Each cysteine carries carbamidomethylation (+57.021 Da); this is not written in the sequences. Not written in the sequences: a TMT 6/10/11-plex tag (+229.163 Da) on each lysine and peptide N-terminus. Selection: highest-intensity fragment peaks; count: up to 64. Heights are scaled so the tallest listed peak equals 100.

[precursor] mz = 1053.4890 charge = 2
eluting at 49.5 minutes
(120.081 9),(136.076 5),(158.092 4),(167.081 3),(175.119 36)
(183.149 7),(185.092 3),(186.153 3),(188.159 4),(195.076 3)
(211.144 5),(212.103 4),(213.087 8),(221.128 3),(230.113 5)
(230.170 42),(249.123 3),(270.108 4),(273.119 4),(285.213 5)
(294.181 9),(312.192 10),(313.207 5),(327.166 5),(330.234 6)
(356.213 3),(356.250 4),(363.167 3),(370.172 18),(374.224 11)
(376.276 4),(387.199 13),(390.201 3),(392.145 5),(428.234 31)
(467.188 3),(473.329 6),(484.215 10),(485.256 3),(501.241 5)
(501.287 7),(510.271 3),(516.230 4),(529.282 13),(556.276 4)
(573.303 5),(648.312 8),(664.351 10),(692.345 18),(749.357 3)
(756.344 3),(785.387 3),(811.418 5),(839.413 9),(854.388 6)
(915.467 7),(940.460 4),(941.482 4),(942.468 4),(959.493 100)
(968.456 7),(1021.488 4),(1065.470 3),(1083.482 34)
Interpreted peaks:
175.119 → y1 +R
387.199 → y3 +PD
501.241 → y4 +N
648.312 → y5 +F
749.357 → y6 +T
959.493 → y8 +PL
756.344 → b4
158.092 → y1-NH3
273.119 → y2-NH3
370.172 → y3-NH3
484.215 → y4-NH3
941.482 → y8-H2O
942.468 → y8-NH3
428.234 → b2-CH4SO
529.282 → b3-CH4SO
692.345 → b4-CH4SO
839.413 → b5-CH4SO
968.456 → b6-CH4SO
1083.482 → b7-CH4SO
1021.488 → precursor-CH4SO++
294.181 → int. PLT-H2O
312.192 → int. PLT
363.167 → int. TFN
392.145 → int. FED
573.303 → int. PLTFN
120.081 → F immonium
136.076 → Y immonium
230.170 → intact tag
Ranked matches: {"M[Oxidation]DTYFEDPLTFNPDR": "secure"}
Formula: C91[13C]4H137N20[15N]O31S
Calculated monoisotopic mass: 2104.9615 Da

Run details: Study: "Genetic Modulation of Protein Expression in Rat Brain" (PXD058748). The biological source of the sample is Rattus norvegicus. Conditions of this sample: material: whole brain. The digest was prepared with trypsin. Spectra were recorded on Orbitrap Fusion using HCD fragmentation.